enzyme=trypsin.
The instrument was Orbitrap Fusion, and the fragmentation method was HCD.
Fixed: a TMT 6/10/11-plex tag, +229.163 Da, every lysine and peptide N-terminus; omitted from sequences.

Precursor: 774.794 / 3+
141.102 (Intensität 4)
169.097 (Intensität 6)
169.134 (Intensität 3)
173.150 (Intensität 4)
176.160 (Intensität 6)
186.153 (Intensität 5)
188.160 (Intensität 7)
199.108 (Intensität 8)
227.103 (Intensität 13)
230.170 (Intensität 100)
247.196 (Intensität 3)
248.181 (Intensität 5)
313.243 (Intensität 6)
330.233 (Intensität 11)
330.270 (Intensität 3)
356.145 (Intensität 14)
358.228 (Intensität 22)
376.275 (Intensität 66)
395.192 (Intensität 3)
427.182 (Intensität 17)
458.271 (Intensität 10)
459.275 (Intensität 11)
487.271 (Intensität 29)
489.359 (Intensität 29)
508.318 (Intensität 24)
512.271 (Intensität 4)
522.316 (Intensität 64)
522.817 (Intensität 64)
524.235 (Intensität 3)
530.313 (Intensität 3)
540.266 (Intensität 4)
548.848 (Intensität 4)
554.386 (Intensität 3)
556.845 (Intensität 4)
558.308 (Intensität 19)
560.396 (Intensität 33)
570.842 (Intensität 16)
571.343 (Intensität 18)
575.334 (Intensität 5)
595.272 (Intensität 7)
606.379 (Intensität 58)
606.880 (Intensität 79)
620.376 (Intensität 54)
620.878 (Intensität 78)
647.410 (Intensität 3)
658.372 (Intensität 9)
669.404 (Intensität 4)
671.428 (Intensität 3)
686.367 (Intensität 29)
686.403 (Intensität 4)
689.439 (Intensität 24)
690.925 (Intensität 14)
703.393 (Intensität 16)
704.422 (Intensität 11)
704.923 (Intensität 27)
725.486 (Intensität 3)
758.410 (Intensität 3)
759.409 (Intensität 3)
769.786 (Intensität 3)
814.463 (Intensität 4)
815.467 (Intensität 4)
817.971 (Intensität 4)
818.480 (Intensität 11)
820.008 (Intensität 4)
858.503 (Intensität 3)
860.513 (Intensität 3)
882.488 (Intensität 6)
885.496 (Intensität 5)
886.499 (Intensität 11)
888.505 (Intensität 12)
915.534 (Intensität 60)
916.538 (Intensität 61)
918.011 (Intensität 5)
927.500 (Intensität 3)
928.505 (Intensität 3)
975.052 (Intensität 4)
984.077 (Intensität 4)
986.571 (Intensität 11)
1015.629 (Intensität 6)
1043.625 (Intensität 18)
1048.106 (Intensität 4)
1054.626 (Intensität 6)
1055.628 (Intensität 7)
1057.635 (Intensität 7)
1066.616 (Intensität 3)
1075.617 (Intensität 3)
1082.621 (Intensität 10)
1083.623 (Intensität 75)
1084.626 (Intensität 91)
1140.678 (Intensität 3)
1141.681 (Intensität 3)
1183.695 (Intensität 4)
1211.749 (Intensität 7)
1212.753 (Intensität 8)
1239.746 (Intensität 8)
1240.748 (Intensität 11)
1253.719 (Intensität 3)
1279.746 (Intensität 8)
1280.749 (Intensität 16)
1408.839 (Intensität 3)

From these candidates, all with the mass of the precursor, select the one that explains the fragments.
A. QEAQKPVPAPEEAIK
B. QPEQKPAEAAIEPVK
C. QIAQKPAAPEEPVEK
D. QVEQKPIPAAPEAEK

Best fit: A

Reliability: 99%
Peak assignments: whole tag (230.170), a1 (330.233), internal PEE (356.145), b1 (358.228), y1 (376.275), internal PAPE (395.192), internal APEE (427.182), y6(2+) (458.271), a2 (459.275), b2 (487.271), y2 (489.359), b5(2+) (522.316), b5(2+)+i (522.817), internal PAPEE (524.235), a3 (530.313), internal PEEAI (540.266), internal KPV (554.386), b3 (558.308), y3 (560.396), b6(2+) (570.842), b6(2+)+i (571.343), internal PAPEEA (595.272), b7(2+) (620.376), b7(2+)+i (620.878), a4 (658.372), y4-H2O (671.428), b4 (686.367), internal EAQK (686.403), y4 (689.439), b9(2+) (704.422), y5 (818.480), y6 (915.534), y6+i (916.538), y7 (986.571), a5 (1015.629), b5 (1043.625), y8 (1083.623), y8+i (1084.626), b6 (1140.678), b6+i (1141.681), a7 (1211.749), a7+i (1212.753), b7 (1239.746), b7+i (1240.748), y10 (1279.746)